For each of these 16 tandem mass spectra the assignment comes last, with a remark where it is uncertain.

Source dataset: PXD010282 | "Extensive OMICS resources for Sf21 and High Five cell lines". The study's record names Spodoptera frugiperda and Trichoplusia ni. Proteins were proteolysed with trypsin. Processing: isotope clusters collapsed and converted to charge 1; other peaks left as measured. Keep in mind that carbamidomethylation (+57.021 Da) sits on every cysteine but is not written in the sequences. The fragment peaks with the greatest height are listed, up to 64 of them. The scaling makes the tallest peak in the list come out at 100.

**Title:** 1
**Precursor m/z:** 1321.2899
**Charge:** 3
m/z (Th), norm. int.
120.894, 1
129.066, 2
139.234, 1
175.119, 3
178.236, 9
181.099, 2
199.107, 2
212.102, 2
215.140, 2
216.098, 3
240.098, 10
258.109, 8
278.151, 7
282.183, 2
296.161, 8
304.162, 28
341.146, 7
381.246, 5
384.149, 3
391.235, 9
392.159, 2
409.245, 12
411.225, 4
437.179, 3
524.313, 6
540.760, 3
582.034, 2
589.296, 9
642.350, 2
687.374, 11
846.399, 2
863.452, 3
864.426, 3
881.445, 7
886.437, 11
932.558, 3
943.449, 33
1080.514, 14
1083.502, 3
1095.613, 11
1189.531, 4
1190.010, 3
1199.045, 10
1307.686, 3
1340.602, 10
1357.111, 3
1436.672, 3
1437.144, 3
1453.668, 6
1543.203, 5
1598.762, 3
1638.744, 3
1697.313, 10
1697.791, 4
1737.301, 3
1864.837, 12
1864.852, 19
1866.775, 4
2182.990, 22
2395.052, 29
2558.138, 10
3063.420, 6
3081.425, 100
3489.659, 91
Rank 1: EQTNPPTIPIAELYPDGNFPEGQIMEHGPAEGIDER 90%
Ion assignments: 175.12 is y1, 304.16 is y2, 589.30 is y5, 886.44 is y8, 943.45 is y9, 1080.51 is y10, 540.76 is y10^2+, 1340.60 is y12, 1453.67 is y13, 1638.74 is y15, 1864.85 is y17, 2182.99 is y20, 2395.05 is y22, 2558.14 is y23, 3081.43 is y28, 3489.66 is y32, 258.11 is b2, 881.45 is b8, 1436.67 is y13-NH3, 1083.50 is y20-NH3^2+, 1189.53 is y22-NH3^2+, 3063.42 is y28-H2O, 240.10 is b2-H2O, 341.15 is b3-H2O, 864.43 is b8-NH3, 181.10 is PT-H2O internal, 199.11 is PT internal, 212.10 is NP internal, 215.14 is TI internal, 216.10 is TN internal, 278.15 is PPT-H2O internal, 282.18 is PIA internal, 296.16 is PPT internal, 409.25 is PPTI internal, 411.23 is PIAE internal, 524.31 is PIAEL internal, 687.37 is PIAELY internal

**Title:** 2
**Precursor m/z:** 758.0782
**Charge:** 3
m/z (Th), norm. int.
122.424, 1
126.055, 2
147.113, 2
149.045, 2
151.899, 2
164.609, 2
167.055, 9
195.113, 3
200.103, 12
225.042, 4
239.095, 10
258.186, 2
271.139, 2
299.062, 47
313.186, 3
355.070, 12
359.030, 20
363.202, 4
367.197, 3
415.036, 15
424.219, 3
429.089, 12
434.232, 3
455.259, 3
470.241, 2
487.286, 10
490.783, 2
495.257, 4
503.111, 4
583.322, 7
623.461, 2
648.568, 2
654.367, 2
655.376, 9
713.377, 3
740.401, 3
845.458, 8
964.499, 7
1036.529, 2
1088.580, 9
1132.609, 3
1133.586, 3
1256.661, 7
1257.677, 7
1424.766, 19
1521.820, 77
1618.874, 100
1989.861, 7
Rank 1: not identified

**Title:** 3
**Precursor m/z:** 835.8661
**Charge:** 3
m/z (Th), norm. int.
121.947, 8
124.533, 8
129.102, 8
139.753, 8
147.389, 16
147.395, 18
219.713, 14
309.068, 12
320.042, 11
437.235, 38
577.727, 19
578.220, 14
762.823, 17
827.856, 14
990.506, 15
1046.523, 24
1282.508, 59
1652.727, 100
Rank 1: unassigned

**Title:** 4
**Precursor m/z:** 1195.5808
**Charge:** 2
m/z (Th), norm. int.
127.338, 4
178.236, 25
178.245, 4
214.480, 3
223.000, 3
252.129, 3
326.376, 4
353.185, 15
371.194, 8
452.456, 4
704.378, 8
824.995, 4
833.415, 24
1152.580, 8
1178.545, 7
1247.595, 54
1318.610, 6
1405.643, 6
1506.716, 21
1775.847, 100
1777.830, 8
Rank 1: EAGLMLPTATSAPTTDEPDFVAR 90%
Ion assignments: 704.38 is y6, 833.42 is y7, 1247.60 is y11, 1318.61 is y12, 1405.64 is y13, 1506.72 is y14, 1775.85 is y17, 371.19 is b4, 353.19 is b4-H2O

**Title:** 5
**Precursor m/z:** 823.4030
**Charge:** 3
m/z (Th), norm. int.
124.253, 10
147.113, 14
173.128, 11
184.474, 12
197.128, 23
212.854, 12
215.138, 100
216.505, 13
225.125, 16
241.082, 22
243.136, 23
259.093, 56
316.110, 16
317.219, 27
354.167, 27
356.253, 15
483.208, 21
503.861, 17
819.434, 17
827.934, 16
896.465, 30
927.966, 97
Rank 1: EIEEIAEDLENQHVQQVM[+15.9949]GIK 90%
Ion assignments: 147.11 is y1, 317.22 is y3, 819.43 is y7, 927.97 is y16^2+, 243.14 is b2, 225.13 is b2-H2O, 354.17 is b3-H2O, 483.21 is b4-H2O, 215.14 is a2, 241.08 is EE-H2O internal, 259.09 is EE internal

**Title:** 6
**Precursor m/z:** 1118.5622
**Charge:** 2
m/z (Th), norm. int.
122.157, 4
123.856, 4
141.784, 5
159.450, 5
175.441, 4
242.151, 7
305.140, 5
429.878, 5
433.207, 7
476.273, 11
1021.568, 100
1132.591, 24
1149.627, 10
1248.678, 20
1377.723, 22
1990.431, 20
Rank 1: LQGGECTLEVQPATYISEIK 90%
Ion assignments: 476.27 is y4, 1021.57 is y9, 1149.63 is y10, 1248.68 is y11, 1377.72 is y12, 242.15 is b2, 1132.59 is y10-NH3, 433.21 is PATY internal

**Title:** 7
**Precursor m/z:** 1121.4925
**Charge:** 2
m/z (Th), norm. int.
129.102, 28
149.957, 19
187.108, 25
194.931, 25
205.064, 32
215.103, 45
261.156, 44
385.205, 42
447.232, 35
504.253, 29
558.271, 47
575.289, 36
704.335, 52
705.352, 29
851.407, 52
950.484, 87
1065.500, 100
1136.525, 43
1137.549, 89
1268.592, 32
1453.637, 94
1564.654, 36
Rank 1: DVLGM[+15.9949]EQGEMADVFEQWNK 98%
Ion assignments: 261.16 is y2, 447.23 is y3, 575.29 is y4, 704.34 is y5, 851.41 is y6, 950.48 is y7, 1065.50 is y8, 1136.53 is y9, 1453.64 is y12, 215.10 is b2, 385.21 is b4, 129.10 is y1-H2O, 558.27 is y4-NH3, 1564.65 is y13-NH3, 187.11 is a2, 205.06 is GM[+15.9949] internal

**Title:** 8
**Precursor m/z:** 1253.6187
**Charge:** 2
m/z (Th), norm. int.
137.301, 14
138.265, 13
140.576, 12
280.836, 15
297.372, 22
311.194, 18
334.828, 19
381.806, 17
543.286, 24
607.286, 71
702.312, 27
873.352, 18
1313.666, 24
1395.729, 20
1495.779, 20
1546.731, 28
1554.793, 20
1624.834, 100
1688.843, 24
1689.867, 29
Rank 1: QVEFNTVAASFGAITSYLPTM[+15.9949]SR 60%
Ion assignments: 607.29 is y5, 1546.73 is y14, 1688.84 is y16, 543.29 is y5-CH4SO, 1395.73 is y13-CH4SO, 1624.83 is y16-CH4SO, 702.31 is b6-NH3

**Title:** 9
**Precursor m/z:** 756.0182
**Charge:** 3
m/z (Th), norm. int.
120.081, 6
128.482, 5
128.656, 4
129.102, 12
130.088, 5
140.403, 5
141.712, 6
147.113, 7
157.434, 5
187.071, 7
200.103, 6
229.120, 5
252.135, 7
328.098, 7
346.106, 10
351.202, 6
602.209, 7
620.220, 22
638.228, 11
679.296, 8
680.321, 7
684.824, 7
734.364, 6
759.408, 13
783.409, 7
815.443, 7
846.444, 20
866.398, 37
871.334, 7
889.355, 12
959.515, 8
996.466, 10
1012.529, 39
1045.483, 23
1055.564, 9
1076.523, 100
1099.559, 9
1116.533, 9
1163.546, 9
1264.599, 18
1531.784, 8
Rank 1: QM[+15.9949]SMGSPPGLTSPLNM[+15.9949]SIEEK 70%; or QMSM[+15.9949]GSPPGLTSPLNM[+15.9949]SIEEK 15%
Too few site-determining ions to place the modification firmly.
Ion assignments, assuming the first: 147.11 is y1, 866.40 is y7, 1076.52 is y9, 1163.55 is y10, 1264.60 is y11, 1531.78 is y14, 638.23 is b6, 889.36 is b9, 129.10 is y1-H2O, 130.09 is y1-NH3, 1012.53 is y9-CH4SO, 1099.56 is y10-CH4SO, 346.11 is b3-NH3, 620.22 is b6-H2O, 871.33 is b9-H2O, 252.14 is PPG internal

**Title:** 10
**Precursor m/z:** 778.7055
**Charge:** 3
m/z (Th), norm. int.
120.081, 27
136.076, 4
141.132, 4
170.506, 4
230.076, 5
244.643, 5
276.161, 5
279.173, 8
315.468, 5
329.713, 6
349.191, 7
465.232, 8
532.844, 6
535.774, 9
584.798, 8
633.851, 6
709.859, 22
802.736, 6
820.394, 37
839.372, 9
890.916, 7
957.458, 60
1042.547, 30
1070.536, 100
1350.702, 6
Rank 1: RPAPPDADHLPPPGFNDNM[+15.9949]FL 90%
Ion assignments: 279.17 is y2, 820.39 is b8, 957.46 is b9, 1070.54 is b10, 535.77 is b10^2+, 709.86 is b14^2+, 1042.55 is a10, 230.08 is ND internal, 120.08 is imm(F)

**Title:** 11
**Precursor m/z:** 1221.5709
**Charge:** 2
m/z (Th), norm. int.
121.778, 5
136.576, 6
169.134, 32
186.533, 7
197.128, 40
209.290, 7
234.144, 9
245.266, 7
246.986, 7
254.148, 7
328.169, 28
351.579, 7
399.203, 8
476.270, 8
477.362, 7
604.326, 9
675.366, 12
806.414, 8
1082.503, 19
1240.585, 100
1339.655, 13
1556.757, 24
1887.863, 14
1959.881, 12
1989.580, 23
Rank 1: GVPVMASNMDTVGTFEMAQELSK 90%
Ion assignments: 234.14 is y2, 476.27 is y4, 604.33 is y5, 675.37 is y6, 806.41 is y7, 1082.50 is y9, 1240.59 is y11, 1339.66 is y12, 1887.86 is y17, 254.15 is b3, 169.13 is VP-CO internal, 197.13 is VP internal, 328.17 is PVM internal, 399.20 is PVMA internal

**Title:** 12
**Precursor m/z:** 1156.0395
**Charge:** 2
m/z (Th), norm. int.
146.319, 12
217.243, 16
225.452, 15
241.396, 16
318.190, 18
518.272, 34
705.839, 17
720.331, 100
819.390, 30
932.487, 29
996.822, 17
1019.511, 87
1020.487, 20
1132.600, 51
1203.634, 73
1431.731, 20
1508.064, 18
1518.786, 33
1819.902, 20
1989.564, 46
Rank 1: SSM[+15.9949]GLDGESDLALSLVSDNTQR 90%
Ion assignments: 518.27 is y4, 720.33 is y6, 819.39 is y7, 932.49 is y8, 1019.51 is y9, 1132.60 is y10, 1203.63 is y11, 1431.73 is y13, 1518.79 is y14, 1819.90 is y17

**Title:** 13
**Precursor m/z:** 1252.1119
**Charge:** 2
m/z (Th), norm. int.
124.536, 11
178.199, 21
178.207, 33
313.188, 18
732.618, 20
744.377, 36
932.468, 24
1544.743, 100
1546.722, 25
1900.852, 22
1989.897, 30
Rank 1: QLATAQASSTPQQTASSTPEELEK 60%
Ion assignments: 744.38 is y6, 932.47 is y8, 1544.74 is y14, 313.19 is b3

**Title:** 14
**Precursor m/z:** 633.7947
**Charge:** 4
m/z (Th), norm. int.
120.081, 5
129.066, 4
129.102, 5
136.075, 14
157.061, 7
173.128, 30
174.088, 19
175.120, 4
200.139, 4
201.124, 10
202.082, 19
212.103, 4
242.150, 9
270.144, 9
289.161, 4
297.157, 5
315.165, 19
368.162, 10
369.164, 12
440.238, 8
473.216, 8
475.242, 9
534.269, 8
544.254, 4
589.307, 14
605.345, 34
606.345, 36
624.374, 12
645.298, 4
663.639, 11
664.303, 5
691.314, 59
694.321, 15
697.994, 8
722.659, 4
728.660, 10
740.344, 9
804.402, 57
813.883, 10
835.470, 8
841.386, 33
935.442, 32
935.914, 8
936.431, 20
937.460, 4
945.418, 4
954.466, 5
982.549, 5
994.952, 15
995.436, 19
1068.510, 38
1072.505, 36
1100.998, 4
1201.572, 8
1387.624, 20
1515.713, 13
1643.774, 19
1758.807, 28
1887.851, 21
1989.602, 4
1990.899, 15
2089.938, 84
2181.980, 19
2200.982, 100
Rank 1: NSLQTTEDQKWEHMLSEWNR 99%
Ion assignments: 175.12 is y1, 289.16 is y2, 475.24 is y3, 691.31 is y5, 804.40 is y6, 935.44 is y7, 1072.51 is y8, 1387.62 is y10, 694.32 is y10^2+, 1515.71 is y11, 1643.77 is y12, 1758.81 is y13, 1887.85 is y14, 994.95 is y15^2+, 663.64 is y15^3+, 2089.94 is y16, 202.08 is b2, 315.17 is b3, 813.88 is y12-NH3^2+, 935.91 is y14-NH3^2+, 2200.98 is y17-NH3, 1101.00 is y17-NH3^2+, 297.16 is b3-H2O, 174.09 is a2, 173.13 is SL-CO internal, 201.12 is SL internal, 242.15 is LQ internal

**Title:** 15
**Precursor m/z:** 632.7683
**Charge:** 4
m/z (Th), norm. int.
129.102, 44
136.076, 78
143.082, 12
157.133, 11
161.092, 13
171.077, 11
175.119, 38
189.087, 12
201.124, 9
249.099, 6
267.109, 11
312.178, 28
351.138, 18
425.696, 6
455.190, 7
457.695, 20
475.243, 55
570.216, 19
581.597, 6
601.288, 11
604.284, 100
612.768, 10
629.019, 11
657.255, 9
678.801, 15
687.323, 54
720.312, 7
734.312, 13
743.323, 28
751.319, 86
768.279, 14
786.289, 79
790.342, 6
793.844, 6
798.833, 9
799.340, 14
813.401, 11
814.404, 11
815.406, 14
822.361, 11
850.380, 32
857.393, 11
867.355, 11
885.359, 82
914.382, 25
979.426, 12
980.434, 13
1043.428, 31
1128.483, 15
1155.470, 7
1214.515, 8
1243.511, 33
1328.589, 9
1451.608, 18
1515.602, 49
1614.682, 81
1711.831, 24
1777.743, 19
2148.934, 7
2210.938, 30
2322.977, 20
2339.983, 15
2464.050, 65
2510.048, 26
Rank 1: STEHDSEVKDDLEEYM[+15.9949]EYHR 99%
Ion assignments: 175.12 is y1, 312.18 is y2, 475.24 is y3, 604.28 is y4, 751.32 is y5, 914.38 is y6, 457.70 is y6^2+, 1043.43 is y7, 1515.60 is y11, 822.36 is y12^2+, 581.60 is y13^3+, 2210.94 is y17, 2339.98 is y18, 189.09 is b2, 455.19 is b4, 570.22 is b5, 657.26 is b6, 786.29 is b7, 885.36 is b8, 1128.48 is b10, 1243.51 is b11, 678.80 is b12^2+, 743.32 is b13^2+, 1614.68 is b14, 1777.74 is b15, 687.32 is y5-CH4SO, 850.38 is y6-CH4SO, 425.70 is y6-CH4SO^2+, 979.43 is y7-CH4SO, 1451.61 is y11-CH4SO, 171.08 is b2-H2O, 768.28 is b7-H2O, 867.36 is b8-H2O, 734.31 is b13-H2O^2+, 798.83 is b14-H2O^2+, 161.09 is a2, 249.10 is EH-H2O internal, 267.11 is EH internal, 136.08 is imm(Y), 799.34 is b14-H2O^2+ M+1, 980.43 is y7-CH4SO M+1

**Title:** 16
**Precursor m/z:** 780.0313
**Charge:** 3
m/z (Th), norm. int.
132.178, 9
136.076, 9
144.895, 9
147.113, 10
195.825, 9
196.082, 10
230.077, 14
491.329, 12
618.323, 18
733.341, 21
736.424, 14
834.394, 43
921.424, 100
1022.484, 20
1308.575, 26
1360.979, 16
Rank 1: DNSPLYIGGIGNDTSTDNELSR 90%
Ion assignments: 618.32 is y5, 733.34 is y6, 834.39 is y7, 921.42 is y8, 1022.48 is y9, 1308.58 is y12, 230.08 is b2, 136.08 is imm(Y)